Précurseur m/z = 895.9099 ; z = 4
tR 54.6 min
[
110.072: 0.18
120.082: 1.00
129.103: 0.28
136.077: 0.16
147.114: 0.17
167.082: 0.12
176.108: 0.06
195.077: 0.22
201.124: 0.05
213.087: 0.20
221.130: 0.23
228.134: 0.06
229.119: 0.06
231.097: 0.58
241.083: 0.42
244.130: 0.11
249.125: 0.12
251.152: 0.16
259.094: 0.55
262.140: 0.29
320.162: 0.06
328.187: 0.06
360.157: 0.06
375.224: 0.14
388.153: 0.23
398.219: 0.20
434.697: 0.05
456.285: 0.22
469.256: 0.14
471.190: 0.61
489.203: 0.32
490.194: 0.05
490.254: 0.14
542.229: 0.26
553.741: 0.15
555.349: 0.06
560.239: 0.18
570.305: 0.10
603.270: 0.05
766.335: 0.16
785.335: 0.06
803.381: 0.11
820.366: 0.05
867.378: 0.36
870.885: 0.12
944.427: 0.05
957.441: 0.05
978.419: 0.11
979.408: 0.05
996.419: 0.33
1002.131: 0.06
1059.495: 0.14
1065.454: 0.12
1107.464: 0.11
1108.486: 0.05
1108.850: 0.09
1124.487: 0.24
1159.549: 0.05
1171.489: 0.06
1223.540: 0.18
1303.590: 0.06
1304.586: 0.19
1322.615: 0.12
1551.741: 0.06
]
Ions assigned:
147.114	y(1)
262.140	y(2)
375.224	y(3)
490.254	y(4)
766.335	y(6)
867.378	y(7)
996.419	y(8)
1124.487	y(9)
1223.540	y(10)
1322.615	y(11)
1303.590	y(21)^2
259.094	b(2)
129.103	y(1)-H2O
244.130	y(2)-H2O
803.381	y(7)-CH4SO
978.419	y(8)-H2O
979.408	y(8)-NH3
490.194	y(8)-NH3^2
1107.464	y(9)-NH3
553.741	y(9)-H2O^2
1159.549	y(10)-CH4SO
603.270	y(10)-H2O^2
1304.586	y(11)-H2O
241.083	b(2)-H2O
388.153	b(3)-H2O
489.203	b(4)-H2O
560.239	b(5)-H2O
957.441	b(8)-H2O
231.097	a(2)
201.124	internal DI-CO
221.130	internal FT-CO
228.134	internal VQ
229.119	internal DI
249.125	internal FT
251.152	internal LH
320.162	internal FTA
328.187	internal DIV
398.219	internal FLH
456.285	internal KDIV
469.256	internal AFLH
110.072	imm H
120.082	imm F
136.077	imm Y
Best candidate: EEFTAFLHPEEYDYMKDIVVQETM[Oxidation]EDIDK
P(correct): 90%
Modifications: oxidation on M24
Calculated mass: 3579.5949 Da
Precursor error: +4.3 ppm
Matched intensity: 77%
Protein: Calumenin (CALU, O43852)
Position in protein: 174-202
Species: Homo sapiens
Measured neutral mass: 3579.610 Da
Order taken from the database: F3-H8, P9-I18, M24-E25

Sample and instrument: Species sampled: Homo sapiens. Protein digestion was performed with trypsin. Peptide fragmentation: HCD.